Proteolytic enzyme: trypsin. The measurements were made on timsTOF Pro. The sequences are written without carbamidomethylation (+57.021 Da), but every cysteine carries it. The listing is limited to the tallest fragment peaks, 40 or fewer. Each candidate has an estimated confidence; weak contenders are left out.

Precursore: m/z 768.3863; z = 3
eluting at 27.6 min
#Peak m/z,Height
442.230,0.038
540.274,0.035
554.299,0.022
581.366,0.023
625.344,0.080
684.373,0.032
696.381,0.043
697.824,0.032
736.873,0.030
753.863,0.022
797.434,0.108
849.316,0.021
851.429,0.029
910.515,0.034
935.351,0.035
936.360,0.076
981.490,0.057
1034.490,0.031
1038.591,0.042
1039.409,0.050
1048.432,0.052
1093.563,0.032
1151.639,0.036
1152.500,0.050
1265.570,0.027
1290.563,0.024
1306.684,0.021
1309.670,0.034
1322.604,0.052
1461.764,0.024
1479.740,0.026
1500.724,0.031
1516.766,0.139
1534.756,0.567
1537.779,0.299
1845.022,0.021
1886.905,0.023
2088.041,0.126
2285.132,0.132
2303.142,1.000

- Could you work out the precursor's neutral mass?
  From (m/z − 1.00728) × 3 we get 2302.137 Da.

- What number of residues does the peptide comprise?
  21 amino acid residues.

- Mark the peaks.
  554.299 y4 | 625.344 y5 +A | 696.381 y6 +A | 797.434 y7 +T | 910.515 y8 +L | 1151.639 y11 +LGA | 2088.041 y19 | 1039.409 b9 | 1152.500 b10 +L | 1265.570 b11 +L | 1322.604 b12 +G | 753.863 b14^2 +AL | 1886.905 b18 | 2303.142 parent

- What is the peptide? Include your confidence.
  NTDEENHAQLLGALTAAHIER, probability 0.99

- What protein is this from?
  PH domain-containing protein (AM587_10010215, W2MVG6), residues 40 to 60.

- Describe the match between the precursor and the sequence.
  Computed m/z 768.3840, giving +3.0 ppm error.

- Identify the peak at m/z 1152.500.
  m/z 1152.500 corresponds to b10, i.e. the first 10 residues (NTDEENHAQL), charge 1+.